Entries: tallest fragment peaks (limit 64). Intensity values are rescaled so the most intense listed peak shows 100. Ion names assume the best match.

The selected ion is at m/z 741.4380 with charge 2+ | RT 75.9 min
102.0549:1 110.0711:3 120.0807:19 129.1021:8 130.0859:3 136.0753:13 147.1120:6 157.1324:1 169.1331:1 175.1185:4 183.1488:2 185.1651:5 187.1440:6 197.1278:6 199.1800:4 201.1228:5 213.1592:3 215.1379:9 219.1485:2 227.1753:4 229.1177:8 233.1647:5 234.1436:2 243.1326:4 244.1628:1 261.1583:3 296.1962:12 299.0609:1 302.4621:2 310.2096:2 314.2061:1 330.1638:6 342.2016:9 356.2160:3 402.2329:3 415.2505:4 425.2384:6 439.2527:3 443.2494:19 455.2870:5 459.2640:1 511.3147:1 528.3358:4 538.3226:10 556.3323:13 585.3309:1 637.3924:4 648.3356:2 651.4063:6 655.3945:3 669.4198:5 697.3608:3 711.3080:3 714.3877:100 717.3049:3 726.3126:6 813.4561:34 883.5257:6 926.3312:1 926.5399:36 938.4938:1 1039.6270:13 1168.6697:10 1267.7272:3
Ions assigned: 175.12 [y1] | 459.26 [y4] | 714.39 [y7] | 813.46 [y8] | 926.54 [y9] | 1039.63 [y10] | 1168.67 [y11] | 1267.73 [y12] | 215.14 [b2] | 314.21 [b3] | 443.25 [b4] | 556.33 [b5] | 669.42 [b6] | 697.36 [y7-NH3] | 511.31 [y10-H2O++] | 197.13 [b2-H2O] | 296.20 [b3-H2O] | 425.24 [b4-H2O] | 538.32 [b5-H2O] | 651.41 [b6-H2O] | 187.14 [a2] | 528.34 [a5] | 185.17 [int. LV-CO] | 199.18 [int. IL-CO] | 201.12 [int. TV] | 213.16 [int. LV] | 227.18 [int. IL] | 229.12 [int. VE] | 243.13 [int. EI] | 310.21 [int. LVP] | 330.16 [int. TVE] | 342.20 [int. VEI] | 356.22 [int. EIL] | 455.29 [int. VEIL] | 102.05 [Imm-E]
Putative IDs:
1) LTVEILVPSAQVGR: firm, 99%
Modifications: none
Molecular formula: C66H116N18O20
Matched intensity: 76%
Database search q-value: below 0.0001
Neutral mass: 1480.861 Da

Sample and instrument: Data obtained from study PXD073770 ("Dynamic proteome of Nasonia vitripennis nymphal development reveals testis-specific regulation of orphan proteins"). The specimen is from Nasonia vitripennis. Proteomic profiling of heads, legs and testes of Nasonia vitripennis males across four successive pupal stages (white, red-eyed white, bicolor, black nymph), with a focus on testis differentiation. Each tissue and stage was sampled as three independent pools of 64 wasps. The digest was prepared with trypsin. Recorded on Q Exactive HF.